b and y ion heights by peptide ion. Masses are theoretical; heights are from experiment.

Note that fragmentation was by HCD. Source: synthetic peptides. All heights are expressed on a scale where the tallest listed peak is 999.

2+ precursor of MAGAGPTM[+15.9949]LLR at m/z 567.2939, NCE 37
"1002.540","165" y10+
"931.503","376" y9+
"874.482","94" y8+
"803.444","517" y7+
"746.423","364" y6+
"649.370","235" y5+
"548.323","141" y4+
"466.255","24" y9++
"437.744","24" y8++
"402.226","247" y7++
"401.287","176" y3+
"373.715","411" y6++
"331.143","35" b4+
"325.189","24" y5++
"288.203","141" y2+
"260.106","999" b3+
"203.085","681" b2+
"175.119","329" y1+

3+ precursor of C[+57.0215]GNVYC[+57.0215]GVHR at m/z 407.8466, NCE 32
"890.430","30" y7+
"791.362","450" y6+
"628.298","999" y5+
"594.234","50" b5+
"468.268","979" y4+
"445.719","60" y7++
"431.171","430" b4+
"411.246","140" y3+
"396.185","170" y6++
"332.102","559" b3+
"314.653","180" y5++
"312.178","420" y2+
"234.638","80" y4++
"218.059","230" b2+
"175.119","699" y1+
"156.593","80" y2++

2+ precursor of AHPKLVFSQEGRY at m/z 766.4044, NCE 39
"1323.706","509" y11+
"1226.653","100" y10+
"1098.558","350" y9+
"985.474","310" y8+
"886.405","310" y7+
"739.337","170" y6+
"652.305","50" y5+
"613.830","10" y10++
"547.335","10" b5+
"524.246","40" y4+
"395.204","190" y3+
"338.182","20" y2+
"306.156","20" b3+
"209.103","999" b2+
"182.081","30" y1+

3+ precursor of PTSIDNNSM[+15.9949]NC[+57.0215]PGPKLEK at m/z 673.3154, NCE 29
"1390.645","17" y12+
"1276.602","52" y11+
"1250.478","17" b11+
"1189.570","34" y10+
"1090.447","52" b10+
"1042.535","172" y9+
"976.404","34" b9+
"960.943","620" y17++
"936.417","52" b17++
"928.492","121" y8+
"910.419","844" y16++
"871.895","52" b16++
"866.903","190" y15++
"829.369","34" b8+
"810.361","413" y14++
"768.461","999" y7+
"752.848","258" y13++
"742.337","69" b7+
"695.826","103" y12++
"671.409","103" y6+
"638.805","138" y11++
"628.294","86" b6+
"614.387","138" y5+
"595.289","34" y10++
"521.771","52" y9++
"517.334","17" y4+
"514.251","138" b5+
"464.750","69" y8++
"399.224","86" b4+
"389.239","138" y3+
"384.734","172" y7++
"286.140","121" b3+
"276.155","103" y2+
"199.108","379" b2+
"147.113","172" y1+

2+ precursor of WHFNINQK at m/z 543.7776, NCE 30
"900.469","180" y7+
"812.384","100" b6+
"763.410","999" y6+
"698.341","100" b5+
"616.341","250" y5+
"585.257","90" b4+
"502.298","40" y4+
"471.214","120" b3+
"450.738","939" y7++
"389.214","180" y3+
"324.146","929" b2+
"275.171","110" y2+
"147.113","460" y1+

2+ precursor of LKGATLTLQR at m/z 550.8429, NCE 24
"926.567","10" b9+
"859.500","999" y8+
"802.478","50" y7+
"798.508","10" b8+
"731.441","150" y6+
"685.424","10" b7+
"630.393","80" y5+
"584.377","40" b6+
"517.309","90" y4+
"494.301","330" y9++
"471.293","30" b5+
"416.262","30" y3+
"370.245","50" b4+
"303.178","20" y2+
"299.208","10" b3+
"242.186","340" b2+
"175.119","30" y1+

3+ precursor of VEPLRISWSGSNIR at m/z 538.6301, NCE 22
"757.907","30" y13++
"693.386","999" y12++
"633.331","20" y6+
"546.299","30" y5+
"229.118","220" b2+

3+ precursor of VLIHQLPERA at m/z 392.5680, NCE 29
"850.453","100" y7+
"713.394","490" y6+
"591.361","40" b5+
"585.336","280" y5+
"538.814","180" y9++
"482.272","210" y8++
"472.251","649" y4+
"463.303","30" b4+
"425.730","999" y7++
"375.199","40" y3+
"296.184","20" b5++
"246.156","60" y2+
"236.629","70" y4++
"213.160","90" b2+

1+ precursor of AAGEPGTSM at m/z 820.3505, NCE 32
"671.299","20" b8+
"584.267","40" b7+
"492.212","999" y5+
"483.220","20" b6+
"426.198","10" b5+
"395.159","20" y4+
"338.138","50" y3+
"329.146","40" b4+
"237.090","50" y2+
"200.103","50" b3+
"150.058","10" y1+
"143.081","30" b2+

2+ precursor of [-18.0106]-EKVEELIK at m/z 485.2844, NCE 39
"730.435","210" y6+
"710.372","90" b6+
"631.366","270" y5+
"597.288","160" b5+
"502.324","170" y4+
"468.245","140" b4+
"429.768","20" y7++
"373.281","200" y3+
"339.203","440" b3+
"299.148","10" b5++
"260.197","519" y2+
"240.134","999" b2+
"147.113","959" y1+

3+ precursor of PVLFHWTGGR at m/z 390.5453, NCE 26
"860.416","180" y7+
"713.348","330" y6+
"594.340","170" b5+
"576.289","999" y5+
"536.788","400" y9++
"487.254","519" y8++
"457.281","90" b4+
"430.712","350" y7++
"390.210","919" y4+
"357.178","819" y6++
"310.213","160" b3+
"297.674","40" b5++
"289.162","240" y3+
"288.648","10" y5++
"197.128","220" b2+
"175.119","50" y1+